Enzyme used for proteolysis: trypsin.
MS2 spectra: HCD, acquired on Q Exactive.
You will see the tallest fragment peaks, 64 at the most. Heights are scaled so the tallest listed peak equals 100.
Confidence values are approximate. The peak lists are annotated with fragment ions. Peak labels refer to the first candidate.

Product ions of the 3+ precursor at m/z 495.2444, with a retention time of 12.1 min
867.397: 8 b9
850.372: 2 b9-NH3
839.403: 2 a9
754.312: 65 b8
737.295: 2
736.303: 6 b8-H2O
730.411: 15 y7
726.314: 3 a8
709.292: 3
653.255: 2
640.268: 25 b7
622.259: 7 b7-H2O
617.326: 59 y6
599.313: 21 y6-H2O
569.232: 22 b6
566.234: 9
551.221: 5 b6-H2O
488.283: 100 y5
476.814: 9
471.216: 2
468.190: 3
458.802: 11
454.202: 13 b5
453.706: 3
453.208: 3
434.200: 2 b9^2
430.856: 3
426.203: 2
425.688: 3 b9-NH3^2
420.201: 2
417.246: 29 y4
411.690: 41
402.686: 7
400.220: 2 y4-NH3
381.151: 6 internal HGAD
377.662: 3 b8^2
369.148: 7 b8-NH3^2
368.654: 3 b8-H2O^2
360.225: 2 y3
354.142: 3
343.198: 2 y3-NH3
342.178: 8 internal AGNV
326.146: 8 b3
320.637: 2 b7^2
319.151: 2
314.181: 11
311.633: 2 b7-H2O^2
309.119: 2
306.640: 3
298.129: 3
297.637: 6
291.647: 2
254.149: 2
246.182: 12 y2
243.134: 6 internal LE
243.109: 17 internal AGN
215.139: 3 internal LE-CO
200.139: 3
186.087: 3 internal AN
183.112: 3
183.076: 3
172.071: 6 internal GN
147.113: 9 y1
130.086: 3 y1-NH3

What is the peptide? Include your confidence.
TSHGADANLEAGNVK
Match confidence: 0.99

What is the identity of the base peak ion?
The signal at m/z 488.283 is annotated y5: the last 5 residues (AGNVK), charge 1+.

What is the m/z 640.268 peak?
The peak at m/z 640.268 is b7: the first 7 residues (TSHGADA), charge 1+.

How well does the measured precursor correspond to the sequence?
Calculation gives m/z 495.2427, hence an error of +3.4 ppm.